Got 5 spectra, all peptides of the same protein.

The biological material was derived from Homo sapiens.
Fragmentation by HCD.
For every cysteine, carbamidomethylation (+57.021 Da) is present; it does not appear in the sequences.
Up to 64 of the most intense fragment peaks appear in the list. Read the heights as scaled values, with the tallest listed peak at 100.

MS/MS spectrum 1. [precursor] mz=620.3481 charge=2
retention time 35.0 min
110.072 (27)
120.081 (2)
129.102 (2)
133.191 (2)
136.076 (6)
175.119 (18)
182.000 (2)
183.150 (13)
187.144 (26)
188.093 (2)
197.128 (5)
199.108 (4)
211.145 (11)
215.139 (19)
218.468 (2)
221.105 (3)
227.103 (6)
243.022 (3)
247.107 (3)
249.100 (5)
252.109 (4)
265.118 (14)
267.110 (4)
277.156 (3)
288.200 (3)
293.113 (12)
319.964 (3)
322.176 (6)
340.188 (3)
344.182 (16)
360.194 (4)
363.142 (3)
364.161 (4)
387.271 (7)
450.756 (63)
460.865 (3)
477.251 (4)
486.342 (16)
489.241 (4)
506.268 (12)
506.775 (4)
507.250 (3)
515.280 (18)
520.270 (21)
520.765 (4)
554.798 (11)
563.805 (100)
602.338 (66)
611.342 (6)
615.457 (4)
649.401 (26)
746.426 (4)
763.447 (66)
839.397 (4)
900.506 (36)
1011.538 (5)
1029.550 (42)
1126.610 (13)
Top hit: LPEHNYVVLR
Match probability: 0.99
Identified fragments:
110.072 (27) "immonium H"
120.081 (2) "unknown"
129.102 (2) "unknown"
133.191 (2) "unknown"
136.076 (6) "immonium Y"
175.119 (18) "y1"
182.000 (2) "unknown"
183.150 (13) "a2"
187.144 (26) "unknown"
188.093 (2) "unknown"
197.128 (5) "unknown"
199.108 (4) "int(PE-CO)"
211.145 (11) "b2"
215.139 (19) "unknown"
218.468 (2) "unknown"
221.105 (3) "unknown"
227.103 (6) "int(PE)"
243.022 (3) "unknown"
247.107 (3) "unknown"
249.100 (5) "int(EH-H2O)"
252.109 (4) "int(HN)"
265.118 (14) "unknown"
267.110 (4) "int(EH)"
277.156 (3) "unknown"
288.200 (3) "y2"
293.113 (12) "unknown"
319.964 (3) "unknown"
322.176 (6) "b3-H2O"
340.188 (3) "b3"
344.182 (16) "unknown"
360.194 (4) "unknown"
363.142 (3) "unknown"
364.161 (4) "int(PEH)"
387.271 (7) "y3"
450.756 (63) "y7++"
460.865 (3) "unknown"
477.251 (4) "b4"
486.342 (16) "y4"
489.241 (4) "unknown"
506.268 (12) "y8-H2O++"
506.775 (4) "unknown"
507.250 (3) "unknown"
515.280 (18) "y8++"
520.270 (21) "unknown"
520.765 (4) "unknown"
554.798 (11) "y9-H2O++"
563.805 (100) "y9++"
602.338 (66) "unknown"
611.342 (6) "p-H2O++"
615.457 (4) "unknown"
649.401 (26) "y5"
746.426 (4) "y6-NH3"
763.447 (66) "y6"
839.397 (4) "unknown"
900.506 (36) "y7"
1011.538 (5) "y8-H2O"
1029.550 (42) "y8"
1126.610 (13) "y9"

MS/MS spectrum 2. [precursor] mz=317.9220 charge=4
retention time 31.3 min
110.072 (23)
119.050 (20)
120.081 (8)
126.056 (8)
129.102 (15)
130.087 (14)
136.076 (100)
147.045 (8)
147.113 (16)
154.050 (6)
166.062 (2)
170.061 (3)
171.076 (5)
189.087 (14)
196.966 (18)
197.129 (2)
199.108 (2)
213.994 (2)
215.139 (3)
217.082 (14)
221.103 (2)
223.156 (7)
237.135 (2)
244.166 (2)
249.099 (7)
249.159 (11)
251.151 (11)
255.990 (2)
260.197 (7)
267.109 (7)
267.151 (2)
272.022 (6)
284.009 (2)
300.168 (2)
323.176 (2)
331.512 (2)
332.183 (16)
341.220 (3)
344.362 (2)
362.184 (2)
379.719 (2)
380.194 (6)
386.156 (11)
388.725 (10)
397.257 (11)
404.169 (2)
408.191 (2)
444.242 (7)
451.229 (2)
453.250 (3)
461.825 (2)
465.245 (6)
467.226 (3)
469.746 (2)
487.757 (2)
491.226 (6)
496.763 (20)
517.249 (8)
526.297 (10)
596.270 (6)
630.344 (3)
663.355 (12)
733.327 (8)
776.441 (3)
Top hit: YLSELHEHLK
Match probability: 0.99
Identified fragments:
110.072 (23) "immonium H"
119.050 (20) "unknown"
120.081 (8) "unknown"
126.056 (8) "unknown"
129.102 (15) "y1-H2O"
130.087 (14) "y1-NH3"
136.076 (100) "immonium Y"
147.045 (8) "unknown"
147.113 (16) "y1"
154.050 (6) "unknown"
166.062 (2) "unknown"
170.061 (3) "unknown"
171.076 (5) "unknown"
189.087 (14) "int(SE-CO)"
196.966 (18) "unknown"
197.129 (2) "unknown"
199.108 (2) "unknown"
213.994 (2) "unknown"
215.139 (3) "unknown"
217.082 (14) "int(SE)"
221.103 (2) "unknown"
223.156 (7) "int(LH-CO)"
237.135 (2) "unknown"
244.166 (2) "unknown"
249.099 (7) "int(HE-H2O)"
249.159 (11) "a2"
251.151 (11) "int(LH)"
255.990 (2) "unknown"
260.197 (7) "y2"
267.109 (7) "int(HE)"
267.151 (2) "unknown"
272.022 (6) "unknown"
284.009 (2) "unknown"
300.168 (2) "unknown"
323.176 (2) "y5-H2O++"
331.512 (2) "y8+++"
332.183 (16) "y5++"
341.220 (3) "unknown"
344.362 (2) "unknown"
362.184 (2) "int(ELH-H2O)"
379.719 (2) "y6-H2O++"
380.194 (6) "int(ELH)"
386.156 (11) "int(HEH-H2O)"
388.725 (10) "y6++"
397.257 (11) "y3"
404.169 (2) "int(HEH)"
408.191 (2) "unknown"
444.242 (7) "y7-H2O++"
451.229 (2) "unknown"
453.250 (3) "y7++"
461.825 (2) "unknown"
465.245 (6) "unknown"
467.226 (3) "int(SELH)"
469.746 (2) "unknown"
487.757 (2) "y8-H2O++"
491.226 (6) "unknown"
496.763 (20) "y8++"
517.249 (8) "int(LHEH)"
526.297 (10) "y4"
596.270 (6) "unknown"
630.344 (3) "unknown"
663.355 (12) "y5"
733.327 (8) "unknown"
776.441 (3) "y6"

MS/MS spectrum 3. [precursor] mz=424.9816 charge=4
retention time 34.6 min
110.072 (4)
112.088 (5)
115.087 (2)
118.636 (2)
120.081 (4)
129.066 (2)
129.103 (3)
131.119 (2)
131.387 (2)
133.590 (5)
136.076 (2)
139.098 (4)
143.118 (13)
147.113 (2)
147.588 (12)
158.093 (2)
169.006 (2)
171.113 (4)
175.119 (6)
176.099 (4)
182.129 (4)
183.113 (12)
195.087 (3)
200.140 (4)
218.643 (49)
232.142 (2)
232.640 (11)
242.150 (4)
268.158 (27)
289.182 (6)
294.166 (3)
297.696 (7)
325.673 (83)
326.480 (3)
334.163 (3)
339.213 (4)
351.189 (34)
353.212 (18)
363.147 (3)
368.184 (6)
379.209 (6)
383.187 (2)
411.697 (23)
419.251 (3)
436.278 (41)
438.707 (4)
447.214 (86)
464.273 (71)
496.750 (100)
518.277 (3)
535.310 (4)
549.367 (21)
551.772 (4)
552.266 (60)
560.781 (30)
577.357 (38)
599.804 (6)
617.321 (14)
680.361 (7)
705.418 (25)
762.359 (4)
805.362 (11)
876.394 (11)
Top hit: RHGILQVAGDDRFGR
Match probability: 0.99
Identified fragments:
110.072 (4) "immonium H"
112.088 (5) "immonium R-NH3"
115.087 (2) "unknown"
118.636 (2) "unknown"
120.081 (4) "immonium F"
129.066 (2) "int(AG)"
129.103 (3) "unknown"
131.119 (2) "unknown"
131.387 (2) "unknown"
133.590 (5) "unknown"
136.076 (2) "unknown"
139.098 (4) "unknown"
143.118 (13) "int(GI-CO)"
147.113 (2) "unknown"
147.588 (12) "b2++"
158.093 (2) "y1-NH3"
169.006 (2) "unknown"
171.113 (4) "int(GI)"
175.119 (6) "y1"
176.099 (4) "b3++"
182.129 (4) "unknown"
183.113 (12) "unknown"
195.087 (3) "int(HG)"
200.140 (4) "unknown"
218.643 (49) "unknown"
232.142 (2) "y2"
232.640 (11) "b4++"
242.150 (4) "int(LQ)"
268.158 (27) "y4++"
289.182 (6) "b5++"
294.166 (3) "b2"
297.696 (7) "unknown"
325.673 (83) "y5++"
326.480 (3) "unknown"
334.163 (3) "b3-NH3"
339.213 (4) "unknown"
351.189 (34) "b3"
353.212 (18) "b6++"
363.147 (3) "unknown"
368.184 (6) "unknown"
379.209 (6) "y3"
383.187 (2) "y6++"
411.697 (23) "y7++"
419.251 (3) "unknown"
436.278 (41) "a4"
438.707 (4) "y8-NH3++"
447.214 (86) "y8++"
464.273 (71) "b4"
496.750 (100) "y9++"
518.277 (3) "unknown"
535.310 (4) "y4"
549.367 (21) "a5"
551.772 (4) "y10-H2O++"
552.266 (60) "y10-NH3++"
560.781 (30) "y10++"
577.357 (38) "b5"
599.804 (6) "unknown"
617.321 (14) "y11++"
680.361 (7) "unknown"
705.418 (25) "b6"
762.359 (4) "unknown"
805.362 (11) "y7-NH3"
876.394 (11) "y8-NH3"

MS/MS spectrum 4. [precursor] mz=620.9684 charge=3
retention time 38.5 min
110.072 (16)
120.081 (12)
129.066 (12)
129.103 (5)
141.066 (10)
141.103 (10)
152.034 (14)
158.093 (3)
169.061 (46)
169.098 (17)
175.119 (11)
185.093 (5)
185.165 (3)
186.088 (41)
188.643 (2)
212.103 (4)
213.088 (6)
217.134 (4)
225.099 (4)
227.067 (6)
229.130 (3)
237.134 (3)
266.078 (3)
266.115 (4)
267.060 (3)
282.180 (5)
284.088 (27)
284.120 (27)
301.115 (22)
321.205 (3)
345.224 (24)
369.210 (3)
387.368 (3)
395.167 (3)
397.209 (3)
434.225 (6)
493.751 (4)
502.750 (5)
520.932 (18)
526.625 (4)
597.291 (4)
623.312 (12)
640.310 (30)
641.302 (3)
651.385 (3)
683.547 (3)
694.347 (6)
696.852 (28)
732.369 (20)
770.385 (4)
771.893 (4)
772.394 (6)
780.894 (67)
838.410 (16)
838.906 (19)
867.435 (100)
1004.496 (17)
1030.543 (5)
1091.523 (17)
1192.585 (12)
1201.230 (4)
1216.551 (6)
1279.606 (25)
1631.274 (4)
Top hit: GQDPALSTSHPFYDVAR
Match probability: 0.99
Identified fragments:
110.072 (16) "immonium H"
120.081 (12) "immonium F"
129.066 (12) "unknown"
129.103 (5) "unknown"
141.066 (10) "unknown"
141.103 (10) "int(PA-CO)"
152.034 (14) "unknown"
158.093 (3) "a2"
169.061 (46) "b2-NH3"
169.098 (17) "int(PA)"
175.119 (11) "y1"
185.093 (5) "int(DP-CO)"
185.165 (3) "unknown"
186.088 (41) "b2"
188.643 (2) "unknown"
212.103 (4) "unknown"
213.088 (6) "int(DP)"
217.134 (4) "unknown"
225.099 (4) "int(SH)"
227.067 (6) "unknown"
229.130 (3) "y2-NH3"
237.134 (3) "unknown"
266.078 (3) "unknown"
266.115 (4) "unknown"
267.060 (3) "unknown"
282.180 (5) "int(PAL)"
284.088 (27) "b3-NH3"
284.120 (27) "unknown"
301.115 (22) "b3"
321.205 (3) "unknown"
345.224 (24) "y3"
369.210 (3) "unknown"
387.368 (3) "unknown"
395.167 (3) "unknown"
397.209 (3) "int(DPAL)"
434.225 (6) "y7++"
493.751 (4) "y8-H2O++"
502.750 (5) "y8++"
520.932 (18) "y14+++"
526.625 (4) "unknown"
597.291 (4) "unknown"
623.312 (12) "y5"
640.310 (30) "y11++"
641.302 (3) "unknown"
651.385 (3) "unknown"
683.547 (3) "unknown"
694.347 (6) "unknown"
696.852 (28) "y12++"
732.369 (20) "y13++"
770.385 (4) "y6"
771.893 (4) "y14-H2O++"
772.394 (6) "y14-H2O++ isotope"
780.894 (67) "y14++"
838.410 (16) "y15++"
838.906 (19) "y15++ isotope"
867.435 (100) "y7"
1004.496 (17) "y8"
1030.543 (5) "unknown"
1091.523 (17) "b11"
1192.585 (12) "y10"
1201.230 (4) "unknown"
1216.551 (6) "unknown"
1279.606 (25) "y11"
1631.274 (4) "unknown"

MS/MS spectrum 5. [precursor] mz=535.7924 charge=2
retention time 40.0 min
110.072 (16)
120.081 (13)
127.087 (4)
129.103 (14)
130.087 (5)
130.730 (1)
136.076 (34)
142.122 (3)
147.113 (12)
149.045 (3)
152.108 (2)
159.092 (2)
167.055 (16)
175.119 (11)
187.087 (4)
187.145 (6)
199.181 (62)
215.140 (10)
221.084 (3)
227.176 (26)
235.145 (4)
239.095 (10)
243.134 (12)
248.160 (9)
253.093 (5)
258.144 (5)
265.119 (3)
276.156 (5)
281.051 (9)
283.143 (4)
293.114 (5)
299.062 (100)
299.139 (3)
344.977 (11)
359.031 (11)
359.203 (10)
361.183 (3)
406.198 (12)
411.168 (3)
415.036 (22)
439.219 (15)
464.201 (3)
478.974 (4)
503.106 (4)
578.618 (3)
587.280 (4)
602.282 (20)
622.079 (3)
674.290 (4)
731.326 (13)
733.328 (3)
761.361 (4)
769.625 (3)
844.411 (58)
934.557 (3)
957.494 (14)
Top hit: LLIEYYEK
Match probability: 0.99
Identified fragments:
110.072 (16) "unknown"
120.081 (13) "unknown"
127.087 (4) "unknown"
129.103 (14) "y1-H2O"
130.087 (5) "y1-NH3"
130.730 (1) "unknown"
136.076 (34) "immonium Y"
142.122 (3) "unknown"
147.113 (12) "y1"
149.045 (3) "unknown"
152.108 (2) "unknown"
159.092 (2) "unknown"
167.055 (16) "unknown"
175.119 (11) "unknown"
187.087 (4) "unknown"
187.145 (6) "unknown"
199.181 (62) "a2"
215.140 (10) "int(IE-CO)"
221.084 (3) "unknown"
227.176 (26) "b2"
235.145 (4) "unknown"
239.095 (10) "unknown"
243.134 (12) "int(IE)"
248.160 (9) "unknown"
253.093 (5) "unknown"
258.144 (5) "y2-H2O"
265.119 (3) "int(EY-CO)"
276.156 (5) "y2"
281.051 (9) "unknown"
283.143 (4) "unknown"
293.114 (5) "int(EY)"
299.062 (100) "unknown"
299.139 (3) "unknown"
344.977 (11) "unknown"
359.031 (11) "unknown"
359.203 (10) "unknown"
361.183 (3) "unknown"
406.198 (12) "int(IEY)"
411.168 (3) "unknown"
415.036 (22) "unknown"
439.219 (15) "y3"
464.201 (3) "unknown"
478.974 (4) "unknown"
503.106 (4) "unknown"
578.618 (3) "unknown"
587.280 (4) "unknown"
602.282 (20) "y4"
622.079 (3) "unknown"
674.290 (4) "unknown"
731.326 (13) "y5"
733.328 (3) "unknown"
761.361 (4) "unknown"
769.625 (3) "unknown"
844.411 (58) "y6"
934.557 (3) "unknown"
957.494 (14) "y7"

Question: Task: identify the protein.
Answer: Rho GTPase-activating protein 8 (ARHGAP8, P85298).

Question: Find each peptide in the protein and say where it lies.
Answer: GQDPALSTSHPFYDVAR (3-19), RHGILQVAGDDRFGR (19-33), YLSELHEHLK (172-181), LPEHNYVVLR (341-350), LLIEYYEK (403-410).

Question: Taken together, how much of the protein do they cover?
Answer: 59 of its 464 residues (13%).